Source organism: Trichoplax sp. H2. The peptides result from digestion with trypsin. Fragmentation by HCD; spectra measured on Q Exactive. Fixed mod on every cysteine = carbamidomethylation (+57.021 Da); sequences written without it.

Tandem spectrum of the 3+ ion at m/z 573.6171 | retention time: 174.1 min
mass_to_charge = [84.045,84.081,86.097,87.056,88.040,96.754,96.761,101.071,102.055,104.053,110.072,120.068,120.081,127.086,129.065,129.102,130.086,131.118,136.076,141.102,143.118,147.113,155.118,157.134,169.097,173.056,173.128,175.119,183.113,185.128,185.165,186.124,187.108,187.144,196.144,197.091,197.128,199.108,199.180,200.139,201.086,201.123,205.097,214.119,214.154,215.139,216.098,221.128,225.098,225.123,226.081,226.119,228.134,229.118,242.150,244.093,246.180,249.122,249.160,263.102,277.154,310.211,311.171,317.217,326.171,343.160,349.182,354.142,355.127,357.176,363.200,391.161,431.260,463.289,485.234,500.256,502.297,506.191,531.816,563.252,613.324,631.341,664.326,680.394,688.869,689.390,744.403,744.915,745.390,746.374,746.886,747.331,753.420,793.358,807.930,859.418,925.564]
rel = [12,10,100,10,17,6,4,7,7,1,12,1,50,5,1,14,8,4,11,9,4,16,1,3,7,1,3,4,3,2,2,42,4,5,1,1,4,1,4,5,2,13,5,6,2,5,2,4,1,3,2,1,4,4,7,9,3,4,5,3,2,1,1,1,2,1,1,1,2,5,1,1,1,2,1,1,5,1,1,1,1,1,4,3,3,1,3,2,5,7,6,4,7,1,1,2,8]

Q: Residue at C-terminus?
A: Lysine, i.e. K.

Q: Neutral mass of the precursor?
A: 1717.829 Da, obtained as 3 × (m/z − 1.00728).

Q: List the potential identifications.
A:
* IQDGAFDINNEANGIK, very high, 99%

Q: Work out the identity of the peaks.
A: 84.045 imm. E-H2O; 84.081 imm. K-NH3; 86.097 imm. L/I; 87.056 imm. N; 88.040 imm. D; 101.071 imm. Q; 102.055 imm. E; 120.081 imm. F; 129.102 y1-H2O; 130.086 y1-NH3; 147.113 y1; 214.154 a2; 225.123 b2-NH3; 242.150 b2; 244.093 int. DGA; 317.217 y3; 343.160 int. DIN; 357.176 b3; 391.161 int. DGAF; 431.260 y4; 485.234 b5; 502.297 y5; 613.324 y6-H2O; 631.341 y6; 745.390 y7; 747.331 b7; 859.418 y8

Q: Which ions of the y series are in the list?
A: y1, y3, y4, y5, y6, y7 and y8.

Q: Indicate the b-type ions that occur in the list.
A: b2, b3, b5 and b7.

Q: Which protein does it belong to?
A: Ras-related protein Rab-2A (TRIADDRAFT_30079, B3S6V0, Trichoplax adhaerens), residues 171 to 186.

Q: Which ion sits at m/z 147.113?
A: That's y1 at m/z 147.113, in other words the last residue (K), charge 1+.